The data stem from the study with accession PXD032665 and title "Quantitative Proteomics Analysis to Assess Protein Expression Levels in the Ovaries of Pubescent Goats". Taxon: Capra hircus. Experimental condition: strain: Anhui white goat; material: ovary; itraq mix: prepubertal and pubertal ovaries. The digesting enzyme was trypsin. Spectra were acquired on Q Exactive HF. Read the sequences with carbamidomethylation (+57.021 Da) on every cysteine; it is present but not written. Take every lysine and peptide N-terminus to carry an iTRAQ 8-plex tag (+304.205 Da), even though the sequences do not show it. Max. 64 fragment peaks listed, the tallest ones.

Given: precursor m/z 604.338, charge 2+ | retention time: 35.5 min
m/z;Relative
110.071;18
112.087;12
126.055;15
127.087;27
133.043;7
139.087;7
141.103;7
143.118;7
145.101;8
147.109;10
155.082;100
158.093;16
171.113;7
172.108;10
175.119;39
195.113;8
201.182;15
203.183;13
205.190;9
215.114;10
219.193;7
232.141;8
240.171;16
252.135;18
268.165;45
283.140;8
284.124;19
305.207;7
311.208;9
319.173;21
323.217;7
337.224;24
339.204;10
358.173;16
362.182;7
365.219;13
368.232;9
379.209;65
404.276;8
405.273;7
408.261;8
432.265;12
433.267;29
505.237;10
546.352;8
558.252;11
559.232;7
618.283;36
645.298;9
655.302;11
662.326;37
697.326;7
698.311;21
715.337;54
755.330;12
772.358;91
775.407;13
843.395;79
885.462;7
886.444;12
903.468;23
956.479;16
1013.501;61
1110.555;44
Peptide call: QLPADFGR
Certainty: very strong, 99%
PTMs: only the fixed ones; Explained intensity: 22%; From protein: Leucine-rich repeat-containing protein 59 (LRRC59, A0A452DVV9); Species: Capra hircus; Neutral mass: 1206.661 Da
Matched peaks: 112.09 -> immonium R-NH3 | 158.09 -> y(1)-NH3 | 175.12 -> y(1) | 215.11 -> y(2)-NH3 | 232.14 -> y(2) | 283.14 -> y(5) 2+ | 284.12 -> PAD internal | 362.18 -> y(3)-NH3 | 379.21 -> y(3) | 405.27 -> a(1) | 433.27 -> b(1) | 546.35 -> b(2) | 645.30 -> y(6)-NH3 | 662.33 -> y(6) | 775.41 -> y(7)